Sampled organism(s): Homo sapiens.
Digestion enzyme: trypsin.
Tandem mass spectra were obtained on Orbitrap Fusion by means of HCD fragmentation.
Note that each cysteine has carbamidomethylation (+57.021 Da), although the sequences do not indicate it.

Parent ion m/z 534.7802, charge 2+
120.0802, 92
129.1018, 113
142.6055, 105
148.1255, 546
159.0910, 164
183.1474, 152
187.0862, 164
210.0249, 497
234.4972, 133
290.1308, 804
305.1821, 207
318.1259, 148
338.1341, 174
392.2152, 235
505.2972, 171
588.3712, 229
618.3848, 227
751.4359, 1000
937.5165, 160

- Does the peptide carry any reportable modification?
  No, nothing to report.

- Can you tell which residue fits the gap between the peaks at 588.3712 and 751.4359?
  The match is tyrosine (Y): gap 163.0647, residue mass 163.0633.

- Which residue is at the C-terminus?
  Lysine, K.

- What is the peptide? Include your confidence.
  MWYGLLGTK (99%)

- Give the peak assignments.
  y(3) +GTK 305.1821; y(6) +GLL 588.3712; y(7) +Y 751.4359; y(8) +W 937.5165; b(2) +MW 318.1259; y(1)-H2O 129.1018; a(2) 290.1308; imm(W) 159.0910

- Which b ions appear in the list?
  b2.

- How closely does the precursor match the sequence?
  The calculated m/z is 534.7810, so the error is -1.4 ppm.

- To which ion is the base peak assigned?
  m/z 751.4359 is identified as y(7), representing the last 7 residues (YGLLGTK), charge 1+.